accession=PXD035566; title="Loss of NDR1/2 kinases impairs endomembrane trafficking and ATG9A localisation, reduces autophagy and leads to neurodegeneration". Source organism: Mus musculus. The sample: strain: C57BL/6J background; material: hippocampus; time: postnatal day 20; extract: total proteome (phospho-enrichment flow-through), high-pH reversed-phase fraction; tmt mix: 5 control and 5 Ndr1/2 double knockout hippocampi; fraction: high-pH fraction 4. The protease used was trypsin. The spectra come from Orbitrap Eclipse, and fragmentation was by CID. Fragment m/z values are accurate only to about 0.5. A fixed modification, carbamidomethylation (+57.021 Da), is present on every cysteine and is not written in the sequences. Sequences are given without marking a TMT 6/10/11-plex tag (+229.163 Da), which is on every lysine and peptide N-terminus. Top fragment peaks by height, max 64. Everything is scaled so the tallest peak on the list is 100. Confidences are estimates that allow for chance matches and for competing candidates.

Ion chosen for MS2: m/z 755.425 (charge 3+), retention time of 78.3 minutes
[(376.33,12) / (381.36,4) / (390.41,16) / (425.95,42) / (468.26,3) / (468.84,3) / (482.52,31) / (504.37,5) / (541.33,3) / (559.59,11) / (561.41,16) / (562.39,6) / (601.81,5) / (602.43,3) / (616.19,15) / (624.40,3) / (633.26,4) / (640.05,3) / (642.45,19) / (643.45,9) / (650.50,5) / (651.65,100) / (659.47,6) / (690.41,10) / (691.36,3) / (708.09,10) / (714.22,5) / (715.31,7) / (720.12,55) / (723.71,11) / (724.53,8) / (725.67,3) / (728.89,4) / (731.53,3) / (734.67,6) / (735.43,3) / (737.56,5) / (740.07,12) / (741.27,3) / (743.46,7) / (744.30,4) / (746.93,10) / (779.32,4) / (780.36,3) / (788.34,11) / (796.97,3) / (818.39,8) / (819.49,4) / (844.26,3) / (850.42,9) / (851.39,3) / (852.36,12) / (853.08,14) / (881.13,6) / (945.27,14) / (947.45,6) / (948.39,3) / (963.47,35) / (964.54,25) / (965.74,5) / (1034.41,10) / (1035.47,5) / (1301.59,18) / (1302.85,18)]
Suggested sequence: TPLTHALPGLSEQEGQK
How sure: secure
Backbone bonds with an ion: 13 of 16
Annotated peaks:
376.33 y1+
390.41 b5++
425.95 b6++
482.52 b7++
504.37 y2+
541.33 b3+
559.59 b9++
561.41 y3+
562.39 y3+ 13C
616.19 b10++
624.40 b4-H2O+
642.45 b4+
643.45 b4+ 13C
651.65 y10++
659.47 b11++
690.41 y4+
691.36 y4+ 13C
708.09 y11++
723.71 b12++
743.46 y12++
788.34 b13++
818.39 y5+
819.49 y5+ 13C
850.42 b6+
851.39 b6+ 13C
852.36 b14++
881.13 b15++
945.27 b16++
947.45 y6+
948.39 y6+ 13C
963.47 b7+
964.54 b7+ 13C
1034.41 y7+
1035.47 y7+ 13C
1301.59 y10+